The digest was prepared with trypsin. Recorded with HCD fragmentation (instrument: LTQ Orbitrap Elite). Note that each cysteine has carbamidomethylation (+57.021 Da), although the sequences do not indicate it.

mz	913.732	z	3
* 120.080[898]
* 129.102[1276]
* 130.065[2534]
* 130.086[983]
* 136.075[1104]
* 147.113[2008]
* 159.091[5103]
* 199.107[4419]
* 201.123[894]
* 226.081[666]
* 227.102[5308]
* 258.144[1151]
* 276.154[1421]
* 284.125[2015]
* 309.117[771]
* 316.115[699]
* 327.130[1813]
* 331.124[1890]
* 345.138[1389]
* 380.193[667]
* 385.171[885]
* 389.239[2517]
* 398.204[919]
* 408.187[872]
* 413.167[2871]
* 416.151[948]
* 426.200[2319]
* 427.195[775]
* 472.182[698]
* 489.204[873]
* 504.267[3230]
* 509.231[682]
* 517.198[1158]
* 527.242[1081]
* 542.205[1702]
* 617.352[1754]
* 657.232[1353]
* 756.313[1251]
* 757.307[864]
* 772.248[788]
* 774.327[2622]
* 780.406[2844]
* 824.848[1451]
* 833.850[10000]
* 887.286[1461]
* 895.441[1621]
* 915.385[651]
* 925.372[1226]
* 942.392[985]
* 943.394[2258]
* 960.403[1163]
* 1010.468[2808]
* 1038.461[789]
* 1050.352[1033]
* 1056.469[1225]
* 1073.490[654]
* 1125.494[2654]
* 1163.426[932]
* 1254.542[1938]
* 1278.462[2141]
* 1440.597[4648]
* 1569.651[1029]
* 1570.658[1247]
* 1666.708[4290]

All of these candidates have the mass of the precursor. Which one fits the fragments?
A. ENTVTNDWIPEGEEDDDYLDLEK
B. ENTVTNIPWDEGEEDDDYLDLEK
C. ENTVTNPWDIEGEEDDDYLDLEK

A.

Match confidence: 99%
What each peak is:
ion	m/z
y(1)	147.113
y(2)	276.154
y(3)	389.239
y(4)	504.267
y(5)	617.352
y(6)	780.406
y(7)	895.441
y(8)	1010.468
y(9)	1125.494
y(10)	1254.542
y(12)	1440.597
y(13)	1569.651
y(14)	1666.708
y(14)++	833.850
b(3)	345.138
b(7)	774.327
b(8)	960.403
b(9)	1073.490
y(1)-H2O	129.102
y(1)-NH3	130.086
y(2)-H2O	258.144
y(14)-H2O++	824.848
b(2)-H2O	226.081
b(3)-H2O	327.130
b(4)-H2O	426.200
b(5)-H2O	527.242
b(7)-H2O	756.313
b(7)-NH3	757.307
b(8)-H2O	942.392
b(8)-NH3	943.394
b(9)-NH3	1056.469
int(PE-CO)	199.107
int(TV)	201.123
int(PE)	227.102
int(PEG)	284.125
int(EGE)	316.115
int(TND)	331.124
int(PEGE)	413.167
int(PEGEE)	542.205
int(PEGEED)	657.232
imm(Y)	136.075
imm(W)	159.091
y(13) iso1	1570.658